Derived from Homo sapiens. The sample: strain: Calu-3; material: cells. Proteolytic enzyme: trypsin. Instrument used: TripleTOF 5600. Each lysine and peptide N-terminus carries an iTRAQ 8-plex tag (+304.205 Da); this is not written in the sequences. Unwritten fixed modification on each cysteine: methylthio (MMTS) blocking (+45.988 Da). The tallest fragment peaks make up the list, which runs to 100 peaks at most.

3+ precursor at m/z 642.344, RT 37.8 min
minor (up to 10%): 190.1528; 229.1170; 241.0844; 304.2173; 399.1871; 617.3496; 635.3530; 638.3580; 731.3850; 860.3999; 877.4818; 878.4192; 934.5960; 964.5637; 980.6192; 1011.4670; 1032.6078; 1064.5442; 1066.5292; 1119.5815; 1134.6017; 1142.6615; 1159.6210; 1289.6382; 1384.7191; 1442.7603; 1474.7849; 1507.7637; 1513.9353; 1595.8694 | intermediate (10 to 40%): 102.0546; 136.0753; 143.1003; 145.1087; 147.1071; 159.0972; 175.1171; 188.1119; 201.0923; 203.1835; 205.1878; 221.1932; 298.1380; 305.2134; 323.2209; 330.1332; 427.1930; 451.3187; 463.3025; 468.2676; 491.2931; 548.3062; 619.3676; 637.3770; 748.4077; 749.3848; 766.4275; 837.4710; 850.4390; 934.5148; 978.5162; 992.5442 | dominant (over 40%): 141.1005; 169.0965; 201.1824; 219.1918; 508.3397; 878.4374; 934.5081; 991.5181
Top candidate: WGSNELPAEEGK
Posterior probability: 0.99
Could also be: none found
Elemental formula: C71[13C]14H133N21[15N]2O27
Monoisotopic mass: 1924.0152 Da
Explained intensity: 47%
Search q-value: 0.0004
Species: Homo sapiens
Precursor neutral mass: 1924.010 Da
Annotated peaks: y1 = 451.3187; y2 = 508.3397; y3 = 637.3770; y4 = 766.4275; y5 = 837.4710; y6 = 934.5148; b1 = 491.2931; b2 = 548.3062; b3 = 635.3530; b4 = 749.3848; b5 = 878.4374; b6 = 991.5181; b8 = 1159.6210; y3-H2O = 619.3676; y4-H2O = 748.4077; b4-H2O = 731.3850; a1 = 463.3025; a5 = 850.4390; int. PAE = 298.1380; int. AEE = 330.1332; E immonium = 102.0546; whole tag = 305.2134